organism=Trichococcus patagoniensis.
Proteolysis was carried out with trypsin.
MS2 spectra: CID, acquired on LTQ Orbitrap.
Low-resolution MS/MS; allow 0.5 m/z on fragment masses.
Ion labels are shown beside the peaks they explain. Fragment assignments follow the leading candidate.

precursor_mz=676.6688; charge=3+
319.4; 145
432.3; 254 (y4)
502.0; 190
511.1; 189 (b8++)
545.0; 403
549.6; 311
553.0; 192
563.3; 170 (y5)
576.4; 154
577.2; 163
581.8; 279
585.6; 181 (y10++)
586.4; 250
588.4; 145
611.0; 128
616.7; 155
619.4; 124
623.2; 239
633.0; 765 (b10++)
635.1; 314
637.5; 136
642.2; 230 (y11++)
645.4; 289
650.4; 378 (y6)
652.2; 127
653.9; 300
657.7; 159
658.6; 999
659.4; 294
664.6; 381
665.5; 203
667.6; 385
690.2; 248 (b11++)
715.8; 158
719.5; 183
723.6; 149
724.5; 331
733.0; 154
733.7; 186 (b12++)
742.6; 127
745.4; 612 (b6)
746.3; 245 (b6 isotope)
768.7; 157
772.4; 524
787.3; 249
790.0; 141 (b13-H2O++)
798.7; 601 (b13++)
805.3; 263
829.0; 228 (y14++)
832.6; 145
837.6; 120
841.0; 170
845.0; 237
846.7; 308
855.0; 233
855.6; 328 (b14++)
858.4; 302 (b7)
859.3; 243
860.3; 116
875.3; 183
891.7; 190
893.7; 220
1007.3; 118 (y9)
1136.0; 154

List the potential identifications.
KDQPIYLYDQNSMLSGR (99%)

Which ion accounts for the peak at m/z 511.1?
m/z: 511.1 | Ion: b8++ | Description: the first 8 residues (KDQPIYLY), charge 2+